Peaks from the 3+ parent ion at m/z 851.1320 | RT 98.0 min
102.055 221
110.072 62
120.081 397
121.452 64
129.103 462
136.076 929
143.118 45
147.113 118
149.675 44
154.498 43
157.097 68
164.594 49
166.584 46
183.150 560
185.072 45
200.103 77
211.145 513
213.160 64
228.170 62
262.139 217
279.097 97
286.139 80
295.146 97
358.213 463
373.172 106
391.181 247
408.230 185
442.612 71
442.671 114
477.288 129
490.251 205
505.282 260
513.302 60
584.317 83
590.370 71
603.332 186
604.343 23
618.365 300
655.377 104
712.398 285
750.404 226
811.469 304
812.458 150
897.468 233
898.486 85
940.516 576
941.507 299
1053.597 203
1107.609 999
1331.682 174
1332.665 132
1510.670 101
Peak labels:
147.11  y1 +K
262.14  y2 +D
391.18  y3 +E
490.25  y4 +V
603.33  y5 +L
750.40  y6 +F
897.47  y7 +F
1107.61  y9 +PL
228.17  b2 +KV
513.30  b5 +DGL
655.38  b7 +AA
712.40  b8 +G
811.47  b9 +V
940.52  b10 +E
1053.60  b11 +L
1331.68  b13 +YD
129.10  y1-18
373.17  y3-18
211.15  b2-17
157.10  int GV
200.10  int AAG
213.16  int LV
279.10  int YD
286.14  int DGL
295.15  int FF
358.21  int PLF
408.23  int LFF
505.28  int PLFF
618.37  int PLFFL
102.06  imm. E
120.08  imm. F
136.08  imm. Y
Candidate sequences:
#1 KVDGLAAGVELYDIPLFFLVEDK | 99%
Modified residues: none
Formula: C121H187N25O35
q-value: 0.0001

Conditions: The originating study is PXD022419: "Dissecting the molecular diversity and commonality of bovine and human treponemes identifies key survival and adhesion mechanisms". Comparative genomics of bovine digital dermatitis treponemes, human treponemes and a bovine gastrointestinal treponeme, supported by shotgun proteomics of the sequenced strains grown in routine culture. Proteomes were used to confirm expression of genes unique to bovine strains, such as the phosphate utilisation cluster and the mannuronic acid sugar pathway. Recorded for this sample: organism: Treponema sp. T19; material: cell pellet. Digest: trypsin. Spectra from Q Exactive.